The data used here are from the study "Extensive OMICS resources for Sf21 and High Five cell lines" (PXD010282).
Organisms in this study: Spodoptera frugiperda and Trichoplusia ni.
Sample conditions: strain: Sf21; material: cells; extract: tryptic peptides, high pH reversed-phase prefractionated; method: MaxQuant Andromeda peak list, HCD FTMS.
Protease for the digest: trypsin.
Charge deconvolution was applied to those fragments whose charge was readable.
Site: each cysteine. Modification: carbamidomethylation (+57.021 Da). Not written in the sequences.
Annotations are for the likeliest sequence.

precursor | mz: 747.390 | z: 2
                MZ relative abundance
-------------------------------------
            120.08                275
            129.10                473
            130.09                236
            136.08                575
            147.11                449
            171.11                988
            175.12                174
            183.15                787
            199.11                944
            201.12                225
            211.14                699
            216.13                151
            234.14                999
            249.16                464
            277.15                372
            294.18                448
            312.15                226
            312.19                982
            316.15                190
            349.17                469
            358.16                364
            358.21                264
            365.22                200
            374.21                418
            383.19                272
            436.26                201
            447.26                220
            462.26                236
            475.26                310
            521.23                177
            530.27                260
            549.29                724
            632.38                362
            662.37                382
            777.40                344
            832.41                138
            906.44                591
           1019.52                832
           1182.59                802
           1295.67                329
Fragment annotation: [(147.11, "y_1+ +K"), (234.14, "y_2+ +S"), (349.17, "y_3+ +D"), (462.26, "y_4+ +L"), (549.29, "y_5+ +S"), (662.37, "y_6+ +I"), (777.40, "y_7+ +D"), (906.44, "y_8+ +E"), (1019.52, "y_9+ +L"), (1182.59, "y_10+ +Y"), (1295.67, "y_11+ +L"), (199.11, "b_2+ +TP"), (312.19, "b_3+ +L"), (475.26, "b_4+ +Y"), (832.41, "b_7+ +LED"), (129.10, "y_1-H2O+"), (130.09, "y_1-NH3+"), (216.13, "y_2-H2O+"), (294.18, "b_3-H2O+"), (171.11, "a_2+"), (447.26, "a_4+"), (183.15, "int. PL-CO"), (201.12, "int. IS"), (211.14, "int. PL"), (249.16, "int. LY-CO"), (277.15, "int. LY"), (316.15, "int. DIS"), (358.16, "int. LED"), (374.21, "int. PLY"), (521.23, "int. YLED"), (136.08, "immonium Y")]
Sequence: TPLYLEDISLDSK
Probability correct: 99%
Calculated monoisotopic mass: 1492.7661 Da | Explained intensity: 87% | Backbone bonds with an ion: 11 of 12 | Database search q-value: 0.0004 | Measured neutral mass: 1492.765 Da | Residues whose order the peaks leave open: T1-P2